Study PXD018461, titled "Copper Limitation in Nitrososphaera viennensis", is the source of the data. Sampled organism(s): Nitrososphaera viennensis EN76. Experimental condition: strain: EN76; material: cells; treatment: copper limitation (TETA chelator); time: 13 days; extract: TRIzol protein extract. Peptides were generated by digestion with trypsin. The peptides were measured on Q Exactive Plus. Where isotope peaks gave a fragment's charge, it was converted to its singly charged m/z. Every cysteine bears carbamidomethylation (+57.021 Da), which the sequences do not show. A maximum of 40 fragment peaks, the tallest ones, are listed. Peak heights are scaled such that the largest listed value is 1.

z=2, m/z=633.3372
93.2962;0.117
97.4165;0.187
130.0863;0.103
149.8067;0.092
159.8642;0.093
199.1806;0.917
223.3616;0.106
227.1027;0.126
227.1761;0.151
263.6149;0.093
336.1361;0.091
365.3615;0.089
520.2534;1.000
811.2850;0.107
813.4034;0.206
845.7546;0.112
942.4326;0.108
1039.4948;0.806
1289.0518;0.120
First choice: LIPECQALGHK
Match probability: 0.90
Modifications: only the fixed ones
Chemical formula: C55H92N16O16S
Calculated monoisotopic mass: 1264.6598 Da
Precursor mass error: +0.0 ppm
Bonds covered: 3 of 10
Taxon: Nitrososphaera viennensis
Observed mass: 1264.660 Da
Assignments:
| m/z | ion |
|---|---|
| 520.2534 | y9²⁺ |
| 199.1806 | a2 |
| 1039.4948 | y9 |
| 813.4034 | y7 |
| 227.1761 | b2 |
| 227.1027 | internal PE |
| 942.4326 | y8 |
| 130.0863 | y1-NH3 |